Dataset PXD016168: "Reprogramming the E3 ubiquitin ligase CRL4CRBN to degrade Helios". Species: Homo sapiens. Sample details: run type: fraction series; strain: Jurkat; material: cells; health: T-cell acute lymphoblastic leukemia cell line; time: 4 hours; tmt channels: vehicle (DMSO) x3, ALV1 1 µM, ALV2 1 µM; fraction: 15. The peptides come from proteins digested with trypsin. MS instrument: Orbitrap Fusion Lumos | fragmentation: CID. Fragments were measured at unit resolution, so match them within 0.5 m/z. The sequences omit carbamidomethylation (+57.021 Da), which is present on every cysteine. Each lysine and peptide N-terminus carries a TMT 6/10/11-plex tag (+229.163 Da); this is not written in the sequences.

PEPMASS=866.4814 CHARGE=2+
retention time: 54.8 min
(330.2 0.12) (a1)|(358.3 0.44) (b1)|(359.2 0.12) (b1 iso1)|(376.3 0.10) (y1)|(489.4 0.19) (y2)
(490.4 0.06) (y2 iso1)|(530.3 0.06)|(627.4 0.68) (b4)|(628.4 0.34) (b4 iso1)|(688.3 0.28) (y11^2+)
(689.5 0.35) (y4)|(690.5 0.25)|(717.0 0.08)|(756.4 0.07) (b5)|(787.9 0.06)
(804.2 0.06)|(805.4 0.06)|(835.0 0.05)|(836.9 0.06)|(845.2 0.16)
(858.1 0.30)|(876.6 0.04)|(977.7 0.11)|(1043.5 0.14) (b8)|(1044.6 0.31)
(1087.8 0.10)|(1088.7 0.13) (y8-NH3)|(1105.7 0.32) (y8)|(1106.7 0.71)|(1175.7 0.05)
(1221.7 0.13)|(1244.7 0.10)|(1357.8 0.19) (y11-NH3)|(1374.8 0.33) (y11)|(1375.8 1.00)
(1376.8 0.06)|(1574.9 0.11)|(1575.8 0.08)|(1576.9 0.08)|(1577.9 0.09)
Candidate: QPGN[Deamidated]ETADTVLK 98%
Theoretical neutral mass: 1730.9456 Da | Error: +1.5 ppm | Share of listed intensity explained: 48% | Bond coverage: 6 of 11 | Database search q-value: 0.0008 | Protein match: Prefoldin subunit 3 (VBP1, P61758) | Organism: Homo sapiens | Order not fixed by the main ion series: P2-N4, T6-D8, T9-V10